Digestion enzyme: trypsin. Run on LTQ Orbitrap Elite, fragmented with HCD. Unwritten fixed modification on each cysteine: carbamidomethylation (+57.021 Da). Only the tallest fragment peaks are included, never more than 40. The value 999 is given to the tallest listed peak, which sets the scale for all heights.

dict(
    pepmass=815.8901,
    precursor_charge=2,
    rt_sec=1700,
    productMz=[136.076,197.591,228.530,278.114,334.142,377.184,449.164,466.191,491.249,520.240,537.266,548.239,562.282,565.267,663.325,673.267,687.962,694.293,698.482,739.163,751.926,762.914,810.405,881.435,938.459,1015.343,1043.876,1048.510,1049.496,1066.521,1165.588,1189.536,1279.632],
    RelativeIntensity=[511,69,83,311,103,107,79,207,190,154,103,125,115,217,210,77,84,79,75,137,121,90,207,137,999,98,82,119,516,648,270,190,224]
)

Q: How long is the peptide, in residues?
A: The peptide is 15 residues long.

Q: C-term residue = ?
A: K = lysine.

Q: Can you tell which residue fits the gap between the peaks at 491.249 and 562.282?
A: Delta = 71.033; match: alanine (A) (residue mass 71.037).

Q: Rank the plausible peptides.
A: STYNVQGAFTATNEK (99%)

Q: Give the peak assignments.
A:
136.076 immonium Y
278.114 internal YN
334.142 b3-H2O
377.184 internal YNV
449.164 b4-NH3
466.191 b4
491.249 y4
537.266 a5
548.239 b5-NH3
562.282 y5
565.267 b5
663.325 y6
810.405 y7
881.435 y8
938.459 y9
1048.510 y10-H2O
1049.496 y10-NH3
1066.521 y10
1165.588 y11
1279.632 y12